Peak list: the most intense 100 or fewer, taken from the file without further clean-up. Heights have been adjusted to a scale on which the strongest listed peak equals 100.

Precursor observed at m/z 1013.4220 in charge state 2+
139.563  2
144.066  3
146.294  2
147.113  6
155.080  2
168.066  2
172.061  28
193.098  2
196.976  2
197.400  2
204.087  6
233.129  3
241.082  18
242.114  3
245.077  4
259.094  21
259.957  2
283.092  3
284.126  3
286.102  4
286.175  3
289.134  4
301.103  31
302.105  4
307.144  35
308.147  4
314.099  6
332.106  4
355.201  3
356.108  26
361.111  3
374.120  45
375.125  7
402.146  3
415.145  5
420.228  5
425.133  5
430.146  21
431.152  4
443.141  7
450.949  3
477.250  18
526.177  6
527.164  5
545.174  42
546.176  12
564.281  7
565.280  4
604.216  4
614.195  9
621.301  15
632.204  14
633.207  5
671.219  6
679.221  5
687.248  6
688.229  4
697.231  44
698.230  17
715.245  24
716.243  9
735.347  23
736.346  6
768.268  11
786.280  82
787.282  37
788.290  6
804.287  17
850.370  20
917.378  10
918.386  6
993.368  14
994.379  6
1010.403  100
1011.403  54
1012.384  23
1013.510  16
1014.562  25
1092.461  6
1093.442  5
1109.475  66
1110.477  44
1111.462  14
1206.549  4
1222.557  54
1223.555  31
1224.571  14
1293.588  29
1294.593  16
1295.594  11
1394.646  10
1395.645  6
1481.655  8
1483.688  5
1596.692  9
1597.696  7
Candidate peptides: unknown
Neutral mass: 2024.829 Da

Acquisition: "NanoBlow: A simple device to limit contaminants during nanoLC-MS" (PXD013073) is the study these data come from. The origin of the sample is Mus musculus. The study tests a simple gas-curtain device (NanoBlow) that keeps contaminant ions out of the mass spectrometer inlet during nanoLC-MS. A mouse brain tryptic digest was injected repeatedly at two peptide loads to follow contaminant build-up and peptide identifications over many injections. Peptides were produced with trypsin as the protease. The spectra come from Q Exactive, and fragmentation was by HCD.